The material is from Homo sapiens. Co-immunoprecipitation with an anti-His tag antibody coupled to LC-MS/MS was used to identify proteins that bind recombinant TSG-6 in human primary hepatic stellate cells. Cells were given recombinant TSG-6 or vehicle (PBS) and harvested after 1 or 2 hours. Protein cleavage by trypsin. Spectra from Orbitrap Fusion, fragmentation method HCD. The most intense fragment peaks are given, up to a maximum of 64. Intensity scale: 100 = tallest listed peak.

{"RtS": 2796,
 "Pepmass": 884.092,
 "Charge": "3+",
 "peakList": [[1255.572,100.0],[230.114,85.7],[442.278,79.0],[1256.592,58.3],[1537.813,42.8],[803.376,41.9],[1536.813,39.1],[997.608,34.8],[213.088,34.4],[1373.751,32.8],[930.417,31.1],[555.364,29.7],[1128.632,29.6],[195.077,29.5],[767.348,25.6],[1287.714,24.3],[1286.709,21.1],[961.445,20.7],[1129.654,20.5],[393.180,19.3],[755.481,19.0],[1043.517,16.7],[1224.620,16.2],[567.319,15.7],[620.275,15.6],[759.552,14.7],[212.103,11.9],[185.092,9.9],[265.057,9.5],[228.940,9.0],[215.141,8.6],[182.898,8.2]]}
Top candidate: ELDKVFNDYTAVPDLYFENAMR
Confidence: 0.90
Modifications: none
Elemental formula: C120H176N28O38S
Monoisotopic mass: 2649.2421 Da
Explained intensity: 29%
Protein match: Endothelin-converting enzyme 1 (ECE1, P42892)
Protein positions: 515-536
Neutral mass: 2649.254 Da
Residues whose order the peaks leave open: E1-L2, D3-D8, Y9-V12, P13-D14, E18-R22
Ions assigned: 1255.572: y10, 803.376: y20 3+, 930.417: y7, 767.348: y6, 961.445: b8, 1043.517: y8, 567.319: b5-H2O, 620.275: y5, 215.141: a2